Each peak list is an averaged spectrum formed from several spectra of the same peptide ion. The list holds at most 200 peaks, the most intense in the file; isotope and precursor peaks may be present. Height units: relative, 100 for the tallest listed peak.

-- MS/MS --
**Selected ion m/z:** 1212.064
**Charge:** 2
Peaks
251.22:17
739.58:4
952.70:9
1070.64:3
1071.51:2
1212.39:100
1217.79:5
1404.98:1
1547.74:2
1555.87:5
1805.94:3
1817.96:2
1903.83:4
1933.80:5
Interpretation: DYQLSNEEINALREEEIDDK (prob. 60%)
Interpreted peaks: y10 at 1217.79; y16 at 1903.83; y16^2 at 952.70; b16 at 1933.80; y13-18 at 1555.87; a2 at 251.22

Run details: Origin (species): Zea mays. Fragmentation was done with HCD. Fragment masses are of low resolution, good to about 0.5 m/z.